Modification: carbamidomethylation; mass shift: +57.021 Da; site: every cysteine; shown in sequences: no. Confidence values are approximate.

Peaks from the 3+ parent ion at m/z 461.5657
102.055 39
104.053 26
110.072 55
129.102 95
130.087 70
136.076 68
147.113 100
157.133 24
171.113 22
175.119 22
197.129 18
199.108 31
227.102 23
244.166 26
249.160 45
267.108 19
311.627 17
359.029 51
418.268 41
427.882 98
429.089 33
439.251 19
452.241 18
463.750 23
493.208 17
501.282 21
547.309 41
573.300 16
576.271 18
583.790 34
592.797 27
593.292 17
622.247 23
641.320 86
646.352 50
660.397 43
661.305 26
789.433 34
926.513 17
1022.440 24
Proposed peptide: TPEEHELETGIK
Certainty: 0.99
Theoretical neutral mass: 1381.6725 Da; Intensity explained: 61%; Cleavages seen: 8 of 11; From protein: Homeodomain-interacting protein kinase 1 (HIPK1, Q86Z02); Measured neutral mass: 1381.675 Da; Stretches of unproven order: T9-I11
Peak assignments:
102.055 39 imm E
104.053 26 unassigned
110.072 55 imm H
129.102 95 y1-H2O
130.087 70 y1-NH3
136.076 68 unassigned
147.113 100 y1
157.133 24 unassigned
171.113 22 a2
175.119 22 unassigned
197.129 18 unassigned
199.108 31 b2
227.102 23 int(PE)
244.166 26 unassigned
249.160 45 unassigned
267.108 19 int(EH)
311.627 17 unassigned
359.029 51 unassigned
418.268 41 y4
427.882 98 y11³⁺
429.089 33 unassigned
439.251 19 unassigned
452.241 18 unassigned
463.750 23 y8²⁺
493.208 17 unassigned
501.282 21 unassigned
547.309 41 y5
573.300 16 unassigned
576.271 18 unassigned
583.790 34 y10-H2O²⁺
592.797 27 y10²⁺
593.292 17 unassigned
622.247 23 int(PEEHE)
641.320 86 y11²⁺
646.352 50 unassigned
660.397 43 y6
661.305 26 unassigned
789.433 34 y7
926.513 17 unassigned
1022.440 24 unassigned

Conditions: The sample derives from Homo sapiens. Protein cleavage by trypsin. How were the ions fragmented? By HCD.